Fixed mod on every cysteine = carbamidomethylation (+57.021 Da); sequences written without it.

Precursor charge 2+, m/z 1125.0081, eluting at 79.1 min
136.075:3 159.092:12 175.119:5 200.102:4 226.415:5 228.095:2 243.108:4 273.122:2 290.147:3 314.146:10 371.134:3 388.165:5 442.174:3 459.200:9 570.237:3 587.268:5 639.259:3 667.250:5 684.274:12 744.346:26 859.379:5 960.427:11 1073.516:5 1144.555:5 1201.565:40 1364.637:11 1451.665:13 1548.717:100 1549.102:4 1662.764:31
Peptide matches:
#1 WSNAQNPSYGALTDYQFMR (99%)
Elemental formula: C100H141N27O31S
Error: +0.4 ppm
Backbone bonds with an ion: 13 of 18
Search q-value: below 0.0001
From protein: Methylenetetrahydrofolate reductase (LOC101255258, A0A3Q7IQV2)
Location: 354-372
Organism: Solanum lycopersicum
Stretches of unproven order: W1-N3, Y15-M18
Fragment assignments:
imm(Y) 136.08
imm(W) 159.09
y1 175.12
int(AQ) 200.10
int(QN) 243.11
int(SNA) 273.12
int(NAQ) 314.15
b3-NH3 371.13
b3 388.17
b4-NH3 442.17
b4 459.20
b5-NH3 570.24
b5 587.27
b6-NH3 684.27
y5 744.35
y6 859.38
y7 960.43
y8 1073.52
y9 1144.56
y10 1201.57
y11 1364.64
y12 1451.67
y13 1548.72
y14 1662.76

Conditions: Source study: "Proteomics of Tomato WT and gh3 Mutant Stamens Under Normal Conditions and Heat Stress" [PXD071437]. The analysed material came from Solanum lycopersicum. Sample details: strain: Micro-Tom; material: stamens from 10 mm floral buds. Digestion protease: trypsin. Which instrument? Q Exactive.